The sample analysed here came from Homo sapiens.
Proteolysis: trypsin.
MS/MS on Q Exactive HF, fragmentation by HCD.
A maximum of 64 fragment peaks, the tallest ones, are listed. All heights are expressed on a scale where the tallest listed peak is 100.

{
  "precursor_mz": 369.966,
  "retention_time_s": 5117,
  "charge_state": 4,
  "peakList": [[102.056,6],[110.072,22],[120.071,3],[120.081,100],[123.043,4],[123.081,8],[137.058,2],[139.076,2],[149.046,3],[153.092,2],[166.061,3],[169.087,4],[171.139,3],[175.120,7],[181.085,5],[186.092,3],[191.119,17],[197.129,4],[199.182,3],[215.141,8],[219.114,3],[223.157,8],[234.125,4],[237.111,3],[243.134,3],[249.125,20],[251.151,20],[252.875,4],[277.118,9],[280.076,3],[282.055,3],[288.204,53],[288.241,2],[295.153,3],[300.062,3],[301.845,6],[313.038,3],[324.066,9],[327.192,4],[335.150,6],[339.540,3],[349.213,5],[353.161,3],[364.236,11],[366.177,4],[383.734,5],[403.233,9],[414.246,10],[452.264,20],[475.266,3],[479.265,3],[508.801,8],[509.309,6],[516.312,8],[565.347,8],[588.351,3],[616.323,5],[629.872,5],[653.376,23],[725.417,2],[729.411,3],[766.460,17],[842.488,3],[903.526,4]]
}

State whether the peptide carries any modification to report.
Negative.

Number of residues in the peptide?
The peptide has 12 residues.

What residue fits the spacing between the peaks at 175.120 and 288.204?
Delta = 113.084; match: leucine or isoleucine (L/I) (residue mass 113.084).

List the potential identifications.
AFELLHLHLDLR, probability 99%

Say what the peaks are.
Imm-E at 102.06 | Imm-H at 110.07 | Imm-F at 120.08 | y1 at 175.12 | a2 at 191.12 | int. EL-CO at 215.14 | b2 at 219.11 | int. LH-CO at 223.16 | int. EL at 243.13 | int. FE-CO at 249.13 | int. LH at 251.15 | int. FE at 277.12 | y2 at 288.20 | y7(3+) at 301.85 | y5(2+) at 327.19 | y8(3+) at 339.54 | int. LLH at 364.24 | int. HLD at 366.18 | y6(2+) at 383.73 | y3 at 403.23 | y7(2+) at 452.26 | int. LHLD at 479.27 | y8(2+) at 508.80 | y4 at 516.31 | y9(2+) at 565.35 | y10(2+) at 629.87 | y5 at 653.38 | y6 at 766.46 | y7 at 903.53

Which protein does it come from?
Aminopeptidase B (RNPEP, Q9H4A4), residues 33 to 44.

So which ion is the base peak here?
m/z 120.081 corresponds to Imm-F, i.e. the immonium ion of phenylalanine.